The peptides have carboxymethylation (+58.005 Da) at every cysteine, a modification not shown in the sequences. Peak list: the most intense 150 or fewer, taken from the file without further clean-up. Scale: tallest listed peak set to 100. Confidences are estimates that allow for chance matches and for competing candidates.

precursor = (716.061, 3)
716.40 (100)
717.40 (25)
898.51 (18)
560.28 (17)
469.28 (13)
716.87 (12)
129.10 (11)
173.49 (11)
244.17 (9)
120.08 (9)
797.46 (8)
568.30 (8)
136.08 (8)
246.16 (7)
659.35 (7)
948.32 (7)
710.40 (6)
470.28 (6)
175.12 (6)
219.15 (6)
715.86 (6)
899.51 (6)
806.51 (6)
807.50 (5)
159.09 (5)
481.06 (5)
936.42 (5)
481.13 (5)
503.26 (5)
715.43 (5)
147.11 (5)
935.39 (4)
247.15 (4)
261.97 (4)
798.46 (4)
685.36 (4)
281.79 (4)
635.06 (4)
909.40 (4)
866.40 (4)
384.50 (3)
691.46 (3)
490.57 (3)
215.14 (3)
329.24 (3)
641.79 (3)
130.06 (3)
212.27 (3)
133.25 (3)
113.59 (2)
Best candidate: RPKPLVDPACITSIQPGAPK
Estimated confidence: highly likely
Alternatives: none
Mods: only the fixed ones; Formula: C95H160N26O28S; Intensity explained: 25%; Source protein: Serine/threonine-protein kinase PAK 4 (PAK4, O96013); Residues whose order the peaks leave open: R1-V6, P8-C10, S13-Q15, P16-A18
Peak assignments:
147.11,y1+
244.17,y2+
469.28,y5+
797.46,y8+
898.51,y9+
691.46,b6+
806.51,b7+
568.30,b10++
129.10,y1-H2O+
710.40,precursor-NH3+++
470.28,y5+ isotope
798.46,y8+ isotope
899.51,y9+ isotope

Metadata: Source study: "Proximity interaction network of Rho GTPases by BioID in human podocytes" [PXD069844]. Source species: Homo sapiens. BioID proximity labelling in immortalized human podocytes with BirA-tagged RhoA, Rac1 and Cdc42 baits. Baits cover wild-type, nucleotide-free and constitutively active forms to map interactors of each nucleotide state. Sample details: material: immortalized podocytes, streptavidin pulldown; treatment: BioID bait Cdc42; genotype: wild type. The enzyme used for digestion was trypsin. Mass spectrometer used: Orbitrap Fusion.